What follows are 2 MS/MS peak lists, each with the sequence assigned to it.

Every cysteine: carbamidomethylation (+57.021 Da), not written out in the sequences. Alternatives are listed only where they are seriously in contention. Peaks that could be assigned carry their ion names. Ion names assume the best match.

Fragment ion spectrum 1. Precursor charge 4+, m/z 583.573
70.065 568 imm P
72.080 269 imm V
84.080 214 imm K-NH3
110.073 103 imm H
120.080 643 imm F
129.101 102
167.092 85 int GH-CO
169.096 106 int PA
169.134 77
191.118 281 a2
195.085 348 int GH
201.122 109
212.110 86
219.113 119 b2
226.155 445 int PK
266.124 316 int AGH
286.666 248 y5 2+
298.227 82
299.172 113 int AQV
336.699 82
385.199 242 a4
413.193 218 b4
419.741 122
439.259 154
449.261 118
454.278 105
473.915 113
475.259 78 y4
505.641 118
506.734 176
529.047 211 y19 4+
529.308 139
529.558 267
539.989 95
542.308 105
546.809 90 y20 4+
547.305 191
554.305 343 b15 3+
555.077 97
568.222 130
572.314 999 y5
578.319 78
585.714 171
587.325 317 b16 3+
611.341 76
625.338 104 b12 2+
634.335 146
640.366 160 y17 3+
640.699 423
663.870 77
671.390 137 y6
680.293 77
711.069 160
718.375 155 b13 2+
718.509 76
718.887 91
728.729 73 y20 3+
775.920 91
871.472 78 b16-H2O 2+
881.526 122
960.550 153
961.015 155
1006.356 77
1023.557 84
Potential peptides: {"FAGHPAAQVKLEWPKVPSNVR": "90%"}
Order not shown by the fragments: G3-H4, P5-E12, P14-K15, S18-R21

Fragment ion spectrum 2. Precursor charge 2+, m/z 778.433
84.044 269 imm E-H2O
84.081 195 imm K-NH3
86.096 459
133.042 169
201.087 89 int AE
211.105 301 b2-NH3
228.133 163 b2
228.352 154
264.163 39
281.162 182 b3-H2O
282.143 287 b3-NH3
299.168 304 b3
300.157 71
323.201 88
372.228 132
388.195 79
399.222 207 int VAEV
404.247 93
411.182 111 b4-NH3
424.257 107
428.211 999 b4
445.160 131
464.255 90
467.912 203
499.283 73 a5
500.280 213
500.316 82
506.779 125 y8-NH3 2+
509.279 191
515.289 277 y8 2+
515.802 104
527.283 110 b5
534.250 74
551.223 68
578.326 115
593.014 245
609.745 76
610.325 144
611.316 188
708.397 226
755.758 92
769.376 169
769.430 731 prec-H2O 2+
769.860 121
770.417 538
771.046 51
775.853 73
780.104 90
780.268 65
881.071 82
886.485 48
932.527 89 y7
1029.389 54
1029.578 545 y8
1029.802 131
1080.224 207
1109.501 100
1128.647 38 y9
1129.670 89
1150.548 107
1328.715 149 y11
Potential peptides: {"QVAEVPPKEFQKR": "90%"}
Order not shown by the fragments: Q1-V2, P7-R13

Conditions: Digestion enzyme: trypsin. Dissociation method: CID.